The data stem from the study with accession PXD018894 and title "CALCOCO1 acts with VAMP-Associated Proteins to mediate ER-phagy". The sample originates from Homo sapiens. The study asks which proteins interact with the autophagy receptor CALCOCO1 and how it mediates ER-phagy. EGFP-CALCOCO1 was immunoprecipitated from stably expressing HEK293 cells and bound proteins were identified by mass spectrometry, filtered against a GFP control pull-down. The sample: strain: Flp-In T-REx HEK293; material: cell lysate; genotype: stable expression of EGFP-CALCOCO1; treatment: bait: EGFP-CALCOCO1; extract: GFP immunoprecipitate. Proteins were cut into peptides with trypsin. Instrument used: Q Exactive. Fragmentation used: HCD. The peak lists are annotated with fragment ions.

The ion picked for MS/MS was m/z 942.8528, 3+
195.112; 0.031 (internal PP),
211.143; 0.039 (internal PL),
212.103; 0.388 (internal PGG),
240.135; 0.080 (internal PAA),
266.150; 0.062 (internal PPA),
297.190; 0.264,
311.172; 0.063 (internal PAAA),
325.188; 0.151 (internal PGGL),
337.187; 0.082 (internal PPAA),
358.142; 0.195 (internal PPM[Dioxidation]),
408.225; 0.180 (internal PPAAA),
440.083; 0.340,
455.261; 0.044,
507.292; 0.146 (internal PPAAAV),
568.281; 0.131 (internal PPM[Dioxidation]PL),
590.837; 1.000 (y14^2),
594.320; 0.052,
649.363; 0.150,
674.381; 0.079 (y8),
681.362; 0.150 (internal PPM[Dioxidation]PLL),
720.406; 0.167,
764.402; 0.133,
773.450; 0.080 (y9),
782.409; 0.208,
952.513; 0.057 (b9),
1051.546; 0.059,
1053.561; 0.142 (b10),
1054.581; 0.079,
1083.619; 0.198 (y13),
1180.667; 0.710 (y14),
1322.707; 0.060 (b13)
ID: AVTPPM[Dioxidation]PLLTPATPGGLPPAAAVAAAAATAK - 0.35
Measured neutral mass: 2825.537 Da